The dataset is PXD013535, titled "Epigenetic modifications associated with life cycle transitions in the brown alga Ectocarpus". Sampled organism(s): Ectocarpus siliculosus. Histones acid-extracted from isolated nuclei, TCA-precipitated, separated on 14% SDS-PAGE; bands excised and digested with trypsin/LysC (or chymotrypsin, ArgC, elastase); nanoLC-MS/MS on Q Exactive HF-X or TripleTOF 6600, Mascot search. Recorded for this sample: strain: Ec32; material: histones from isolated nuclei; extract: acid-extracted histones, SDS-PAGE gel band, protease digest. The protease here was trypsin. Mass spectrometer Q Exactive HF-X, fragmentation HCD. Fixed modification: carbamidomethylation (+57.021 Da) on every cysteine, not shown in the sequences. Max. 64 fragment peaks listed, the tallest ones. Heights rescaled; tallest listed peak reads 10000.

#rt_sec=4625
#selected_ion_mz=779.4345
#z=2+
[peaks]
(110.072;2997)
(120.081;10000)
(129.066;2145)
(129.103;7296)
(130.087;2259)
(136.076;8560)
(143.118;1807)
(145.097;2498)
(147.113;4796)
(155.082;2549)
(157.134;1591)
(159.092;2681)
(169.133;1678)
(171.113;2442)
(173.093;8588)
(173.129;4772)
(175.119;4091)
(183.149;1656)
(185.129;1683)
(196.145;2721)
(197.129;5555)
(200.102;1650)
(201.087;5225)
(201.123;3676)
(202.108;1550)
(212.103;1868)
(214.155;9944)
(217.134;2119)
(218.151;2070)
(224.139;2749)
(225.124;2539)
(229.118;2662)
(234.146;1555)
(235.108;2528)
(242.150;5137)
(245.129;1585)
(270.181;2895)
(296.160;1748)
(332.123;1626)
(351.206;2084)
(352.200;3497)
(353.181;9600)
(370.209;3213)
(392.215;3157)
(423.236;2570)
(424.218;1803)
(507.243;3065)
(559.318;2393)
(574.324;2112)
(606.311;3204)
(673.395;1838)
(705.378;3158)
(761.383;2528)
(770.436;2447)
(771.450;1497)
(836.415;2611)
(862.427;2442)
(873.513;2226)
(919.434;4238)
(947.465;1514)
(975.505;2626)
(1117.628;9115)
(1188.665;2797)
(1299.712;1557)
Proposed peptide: QIQAPFSLVQEVAK
Confidence in the match: 0.99
Modifications: none
Backbone bonds with an ion: 8 of 13
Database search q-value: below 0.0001
Protein: pyridoxal 5'-phosphate synthase (glutamine hydrolyzing) (Esi_0185_0038, D7FP46)
Residues: 182-195
Species: Ectocarpus siliculosus
Residues whose order the peaks leave open: Q1-I2, P5-F6, S7-L8, Q10-V12
Assigned peaks:
- imm. F, 120.08
- a2, 214.16
- b3-NH3, 353.18
- y10, 1117.63
- y1-H2O, 129.10
- b2, 242.15
- y1, 147.11
- y2-NH3, 201.12
- b3-H2O, 352.20
- b3, 370.21
- y11, 1188.67
- b2-H2O, 224.14
- internal EV, 229.12
- b4-H2O, 423.24
- b2-NH3, 225.12
- internal FS, 235.11
- precursor-H2O++, 770.44
- internal VA, 171.11
- y10++, 559.32
- y1-NH3, 130.09
- y8, 873.51
- internal PF-CO, 217.13
- y5, 574.32
- y2, 218.15
- y6, 673.40
- internal VA-CO, 143.12
- b4-NH3, 424.22
- internal QA, 200.10
- internal PF, 245.13
- y12-NH3, 1299.71